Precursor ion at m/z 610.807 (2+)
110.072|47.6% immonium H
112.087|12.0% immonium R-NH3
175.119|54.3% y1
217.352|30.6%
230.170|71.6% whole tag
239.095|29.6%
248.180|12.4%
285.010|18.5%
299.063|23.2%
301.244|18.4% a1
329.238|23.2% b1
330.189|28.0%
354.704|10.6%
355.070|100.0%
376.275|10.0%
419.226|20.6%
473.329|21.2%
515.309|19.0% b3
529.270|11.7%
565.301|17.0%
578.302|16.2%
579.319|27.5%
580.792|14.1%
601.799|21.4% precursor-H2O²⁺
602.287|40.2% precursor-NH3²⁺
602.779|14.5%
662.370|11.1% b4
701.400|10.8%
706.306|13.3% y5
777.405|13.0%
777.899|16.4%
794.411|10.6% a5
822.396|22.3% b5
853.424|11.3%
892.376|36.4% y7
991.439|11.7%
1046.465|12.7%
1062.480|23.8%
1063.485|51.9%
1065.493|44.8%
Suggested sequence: (tmt)-VGEFC(cam)HSR
Conf.: secure, 99%
Modifications: a TMT 6/10/11-plex tag on the N-terminus and carbamidomethylation on C5 | Calculated monoisotopic mass: 1219.5971 Da | Neutral mass: 1219.599 Da

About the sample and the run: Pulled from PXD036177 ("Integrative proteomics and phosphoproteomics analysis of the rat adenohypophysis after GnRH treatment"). The origin of the sample is Rattus norvegicus. The sample: material: adenohypophysis; multiplexed conditions: negative control and GnRH (gonadorelin) treated. Digestion enzyme: trypsin. Spectra were recorded on Q Exactive HF using HCD fragmentation.